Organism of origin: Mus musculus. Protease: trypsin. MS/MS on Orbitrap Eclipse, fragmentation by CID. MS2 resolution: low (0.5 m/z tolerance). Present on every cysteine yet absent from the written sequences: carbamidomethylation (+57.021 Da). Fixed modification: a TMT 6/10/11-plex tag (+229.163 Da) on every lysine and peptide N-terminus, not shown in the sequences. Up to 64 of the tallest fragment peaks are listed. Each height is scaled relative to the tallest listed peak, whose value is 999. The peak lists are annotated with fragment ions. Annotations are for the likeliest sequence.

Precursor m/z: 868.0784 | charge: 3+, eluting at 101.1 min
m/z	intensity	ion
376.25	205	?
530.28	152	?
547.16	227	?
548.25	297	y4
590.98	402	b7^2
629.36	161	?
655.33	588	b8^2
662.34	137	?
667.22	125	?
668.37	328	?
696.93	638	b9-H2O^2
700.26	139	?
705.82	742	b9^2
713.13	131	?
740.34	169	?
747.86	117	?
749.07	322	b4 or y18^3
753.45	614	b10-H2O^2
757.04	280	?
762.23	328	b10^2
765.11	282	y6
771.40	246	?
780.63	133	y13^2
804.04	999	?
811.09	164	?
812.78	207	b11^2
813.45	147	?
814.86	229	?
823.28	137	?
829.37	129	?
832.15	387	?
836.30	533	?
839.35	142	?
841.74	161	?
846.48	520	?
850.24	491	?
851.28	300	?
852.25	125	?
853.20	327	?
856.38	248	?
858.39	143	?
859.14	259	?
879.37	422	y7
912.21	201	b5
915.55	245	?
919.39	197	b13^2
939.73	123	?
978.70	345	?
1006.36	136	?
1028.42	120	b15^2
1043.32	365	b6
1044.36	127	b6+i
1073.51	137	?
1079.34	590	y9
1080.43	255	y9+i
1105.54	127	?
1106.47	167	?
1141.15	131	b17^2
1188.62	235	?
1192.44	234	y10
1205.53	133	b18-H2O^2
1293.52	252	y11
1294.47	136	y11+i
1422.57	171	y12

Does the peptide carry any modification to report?
None.

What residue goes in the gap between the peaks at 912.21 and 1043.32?
It works out to 131.11, which fits methionine (M) (residue mass 131.04).

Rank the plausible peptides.
* EVYQYMHETITVNGCPEFR [99%]

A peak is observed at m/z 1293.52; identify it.
m/z 1293.52 represents y11, namely the last 11 residues (TITVNGCPEFR), charge 1+.

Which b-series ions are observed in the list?
b5, b6, b7, b8, b9, b10, b11, b13, b15 and b17.